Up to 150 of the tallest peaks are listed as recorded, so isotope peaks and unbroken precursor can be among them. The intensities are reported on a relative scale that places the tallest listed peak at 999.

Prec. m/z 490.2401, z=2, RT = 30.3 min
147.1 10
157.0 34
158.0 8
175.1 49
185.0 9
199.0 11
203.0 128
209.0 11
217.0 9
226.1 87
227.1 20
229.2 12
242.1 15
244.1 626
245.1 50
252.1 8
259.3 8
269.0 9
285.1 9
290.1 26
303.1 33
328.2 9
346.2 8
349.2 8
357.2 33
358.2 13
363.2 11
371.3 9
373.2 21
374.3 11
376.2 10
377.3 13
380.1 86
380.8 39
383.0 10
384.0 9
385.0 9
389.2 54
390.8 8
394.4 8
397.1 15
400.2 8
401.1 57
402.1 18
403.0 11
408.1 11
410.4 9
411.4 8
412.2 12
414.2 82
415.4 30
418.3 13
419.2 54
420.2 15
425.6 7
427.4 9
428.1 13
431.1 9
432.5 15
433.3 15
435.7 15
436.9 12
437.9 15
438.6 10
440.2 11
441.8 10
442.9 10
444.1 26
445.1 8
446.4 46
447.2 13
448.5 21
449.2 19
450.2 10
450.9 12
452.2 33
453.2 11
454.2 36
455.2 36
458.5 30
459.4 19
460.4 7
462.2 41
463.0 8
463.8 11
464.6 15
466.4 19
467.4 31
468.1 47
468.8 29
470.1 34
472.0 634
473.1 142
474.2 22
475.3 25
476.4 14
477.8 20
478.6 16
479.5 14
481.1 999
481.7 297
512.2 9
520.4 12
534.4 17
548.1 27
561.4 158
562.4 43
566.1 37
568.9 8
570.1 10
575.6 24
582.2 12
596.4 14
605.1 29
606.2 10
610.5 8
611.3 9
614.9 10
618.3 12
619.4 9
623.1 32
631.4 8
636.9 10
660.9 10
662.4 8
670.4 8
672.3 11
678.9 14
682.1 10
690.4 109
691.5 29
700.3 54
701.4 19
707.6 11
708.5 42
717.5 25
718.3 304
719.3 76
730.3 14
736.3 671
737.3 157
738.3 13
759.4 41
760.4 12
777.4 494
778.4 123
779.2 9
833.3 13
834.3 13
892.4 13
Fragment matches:
| m/z | ion |
|---|---|
| 175.1 | a2 |
| 203.0 | b2 |
| 226.1 | y2-H2O |
| 244.1 | y2 |
| 290.1 | b3 |
| 357.2 | y3 |
| 380.1 | y7-H2O²⁺ |
| 389.2 | y7²⁺ |
| 401.1 | b4-H2O |
| 402.1 | b4-H2O iso1 |
| 414.2 | y4 |
| 415.4 | y4 iso1 |
| 419.2 | b4 |
| 420.2 | b4 iso1 |
| 481.1 | parent-H2O²⁺ |
| 548.1 | b5-H2O |
| 561.4 | y5 |
| 562.4 | y5 iso1 |
| 566.1 | b5 |
| 605.1 | b6-H2O |
| 606.2 | b6-H2O iso1 |
| 623.1 | b6 |
| 690.4 | y6 |
| 691.5 | y6 iso1 |
| 718.3 | b7-H2O |
| 719.3 | b7-H2O iso1 |
| 736.3 | b7 |
| 737.3 | b7 iso1 |
| 759.4 | y7-H2O |
| 760.4 | y7-H2O iso1 |
| 777.4 | y7 |
| 778.4 | y7 iso1 |
Ranked matches:
- SDSEFGIPK | 99%
Mods: none | Chemical formula: C43H66N10O16 | Calculated mass: 978.4658 Da | Mass error: -0.2 ppm | Explained intensity: 62% | Bond coverage: 6 of 8 | Source protein: DNA topoisomerase 2-beta (TOP2B, Q02880) | Location: 1524-1532 | Taxon: Homo sapiens | Order not fixed by the main ion series: S1-D2, P8-K9

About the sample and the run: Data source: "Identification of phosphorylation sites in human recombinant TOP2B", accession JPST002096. The sample analysed here came from Homo sapiens. Recorded for this sample: strain: HEK293 (protein source); material: recombinant deubiquitinated TOP2B protein, gel band; treatment: none (ERK storage buffer); method: nano C18 LC-MS/MS, LTQ-Orbitrap Velos Pro, CID top-10. Enzyme: trypsin. Which fragmentation method? CID. Fragment tolerance: 0.5 m/z.